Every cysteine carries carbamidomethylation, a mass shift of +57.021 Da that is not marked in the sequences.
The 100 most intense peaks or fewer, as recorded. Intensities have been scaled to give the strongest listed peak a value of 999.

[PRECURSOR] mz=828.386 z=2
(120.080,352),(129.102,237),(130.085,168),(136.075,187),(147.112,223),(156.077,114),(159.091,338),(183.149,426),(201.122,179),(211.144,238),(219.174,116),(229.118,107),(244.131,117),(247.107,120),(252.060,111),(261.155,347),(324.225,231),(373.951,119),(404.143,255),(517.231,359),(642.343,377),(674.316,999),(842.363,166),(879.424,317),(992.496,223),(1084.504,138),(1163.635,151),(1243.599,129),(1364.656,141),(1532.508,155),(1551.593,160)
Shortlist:
1. (pyro)-QYELM(ox)LDDQFLNK	secure
Theoretical neutral mass: 1654.7549 Da; Intensity explained: 42%; Bond coverage: 6 of 12
Peak annotations:
* 120.08 = F immonium
* 129.10 = y1-H2O+
* 130.09 = y1-NH3+
* 136.08 = Y immonium
* 147.11 = y1+
* 244.13 = y2-NH3+
* 247.11 = a2+
* 261.16 = y2+
* 404.14 = b3+
* 517.23 = b4+
* 879.42 = y7+
* 992.50 = y8+
* 1364.66 = y11-NH3+

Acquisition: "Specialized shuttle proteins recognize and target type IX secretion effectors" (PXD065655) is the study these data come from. Biological source: Flavobacterium johnsoniae. Recorded for this sample: strain: CJ1827 (streptomycin-resistant derivative of ATCC 17061); material: cell lysate; medium: Casitone Yeast Extract (CYE); extract: anti-GFP co-immunoprecipitation after DSSO cross-linking. Protein digestion was performed with trypsin. Acquisition was done on Q Exactive Plus. Fragment m/z values are singly charged equivalents where a charge could be assigned, and as recorded otherwise.